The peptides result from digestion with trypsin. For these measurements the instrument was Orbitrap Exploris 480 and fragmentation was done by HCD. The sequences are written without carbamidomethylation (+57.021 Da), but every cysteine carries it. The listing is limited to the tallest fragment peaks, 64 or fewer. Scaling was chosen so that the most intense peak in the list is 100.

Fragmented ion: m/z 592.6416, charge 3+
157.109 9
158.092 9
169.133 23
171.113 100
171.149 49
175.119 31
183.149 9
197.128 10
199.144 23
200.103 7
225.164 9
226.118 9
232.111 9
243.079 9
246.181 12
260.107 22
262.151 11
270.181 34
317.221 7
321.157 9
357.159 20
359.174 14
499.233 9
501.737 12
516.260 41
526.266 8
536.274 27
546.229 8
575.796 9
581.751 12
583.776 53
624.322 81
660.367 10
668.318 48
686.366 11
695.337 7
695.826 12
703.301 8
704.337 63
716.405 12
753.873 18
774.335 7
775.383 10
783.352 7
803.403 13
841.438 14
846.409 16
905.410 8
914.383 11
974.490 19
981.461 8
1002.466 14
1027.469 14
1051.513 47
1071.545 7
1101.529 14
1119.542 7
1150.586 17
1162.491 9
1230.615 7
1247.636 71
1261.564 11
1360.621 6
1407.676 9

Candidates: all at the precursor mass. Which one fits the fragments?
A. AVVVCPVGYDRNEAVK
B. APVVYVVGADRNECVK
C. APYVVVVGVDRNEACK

A
Matched fragment ions of the b and y series: 15 for A, 1 for B and 0 for C.

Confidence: confident, 99%
Fragment ions:
m/z 169.133: internal PV-CO
m/z 171.113: b2
m/z 171.149: internal VV-CO
m/z 197.128: internal PV
m/z 199.144: internal VV
m/z 232.111: internal VC-CO
m/z 246.181: y2
m/z 260.107: internal VC
m/z 270.181: b3
m/z 317.221: y3
m/z 357.159: internal VCP
m/z 359.174: internal VVC
m/z 526.266: y9++
m/z 575.796: y10++
m/z 624.322: y11++
m/z 695.337: y12-H2O++
m/z 695.826: y12-NH3++
m/z 704.337: y12++
m/z 716.405: y6
m/z 753.873: y13++
m/z 803.403: y14++
m/z 1051.513: y9
m/z 1150.586: y10
m/z 1230.615: y11-NH3
m/z 1247.636: y11
m/z 1407.676: y12